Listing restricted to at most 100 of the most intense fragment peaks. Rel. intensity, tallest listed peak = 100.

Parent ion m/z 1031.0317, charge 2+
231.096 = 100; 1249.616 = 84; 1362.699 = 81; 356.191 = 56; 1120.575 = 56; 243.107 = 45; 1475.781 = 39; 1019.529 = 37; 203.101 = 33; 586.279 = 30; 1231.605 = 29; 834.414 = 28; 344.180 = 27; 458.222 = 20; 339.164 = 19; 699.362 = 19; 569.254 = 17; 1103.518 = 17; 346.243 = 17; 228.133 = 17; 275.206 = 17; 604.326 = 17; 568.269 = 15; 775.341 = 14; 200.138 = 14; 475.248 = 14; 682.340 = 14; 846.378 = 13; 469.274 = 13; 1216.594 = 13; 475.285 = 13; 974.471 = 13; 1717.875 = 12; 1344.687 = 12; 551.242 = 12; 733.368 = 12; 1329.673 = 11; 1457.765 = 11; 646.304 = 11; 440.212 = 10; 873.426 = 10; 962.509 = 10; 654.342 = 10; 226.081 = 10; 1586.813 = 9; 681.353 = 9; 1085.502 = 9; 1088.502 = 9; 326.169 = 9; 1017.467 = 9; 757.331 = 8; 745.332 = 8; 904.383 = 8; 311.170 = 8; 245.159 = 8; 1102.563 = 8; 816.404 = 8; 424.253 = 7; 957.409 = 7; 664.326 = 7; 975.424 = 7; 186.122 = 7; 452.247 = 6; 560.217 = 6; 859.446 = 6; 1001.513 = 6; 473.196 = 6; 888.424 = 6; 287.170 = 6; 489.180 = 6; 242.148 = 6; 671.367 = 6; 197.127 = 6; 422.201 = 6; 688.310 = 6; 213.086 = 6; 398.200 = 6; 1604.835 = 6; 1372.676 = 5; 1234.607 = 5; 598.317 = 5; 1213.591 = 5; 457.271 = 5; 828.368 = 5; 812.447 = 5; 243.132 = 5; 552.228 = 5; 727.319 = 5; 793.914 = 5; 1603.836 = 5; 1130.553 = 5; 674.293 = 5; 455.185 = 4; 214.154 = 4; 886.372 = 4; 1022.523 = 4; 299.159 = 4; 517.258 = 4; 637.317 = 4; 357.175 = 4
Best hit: TEINQLIETGKTEEEAKK, near certain, 99%
Modifications: none | Calculated monoisotopic mass: 2060.0637 Da | Mass error: -7.2 ppm | Share of listed intensity explained: 74% | Cleavages seen: 15 of 17 | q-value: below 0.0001 | Source protein: Arginine--tRNA ligase (argS, A5FND6) | Location: 207-224 | Organism: Flavobacterium johnsoniae | Order not shown by the fragments: T1-E2
Assignments:
186.122	internal-GK
200.138	internal-AK
203.101	a2
213.086	b2-H2O
214.154	internal-QL-CO
228.133	internal-IN
231.096	b2
242.148	internal-QL
243.107	internal-NQ
243.132	internal-EI
275.206	y2
287.170	internal-TGK
326.169	b3-H2O
339.164	internal-EIN-H2O
344.180	b3
346.243	y3
356.191	internal-INQ
357.175	internal-EIN
440.212	b4-H2O
457.271	y4-H2O
458.222	b4
469.274	internal-INQL
475.285	y4
489.180	internal-TEEE
568.269	b5-H2O
569.254	b5-NH3
586.279	b5
604.326	y5
671.367	a6
681.353	b6-H2O
682.340	b6-NH3
699.362	b6
733.368	y6
793.914	y14-NH3++
812.447	b7
816.404	y7-H2O
834.414	y7
859.446	y15++
962.509	y8
1001.513	y9-H2O
1019.529	y9
1022.523	p-NH3++
1102.563	y10-H2O
1120.575	y10
1231.605	y11-H2O
1249.616	y11
1344.687	y12-H2O
1362.699	y12
1475.781	y13
1586.813	y14-NH3
1603.836	y14
1604.835	y14 M+1
1717.875	y15

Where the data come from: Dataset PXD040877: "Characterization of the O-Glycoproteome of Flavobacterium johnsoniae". Biological source: Flavobacterium johnsoniae UW101. The sample: strain: UW101; material: soluble fraction; extract: SDS-PAGE gel bands, trypsin digest. The proteins underwent trypsin digestion. What were the spectra measured on? Orbitrap Fusion Lumos.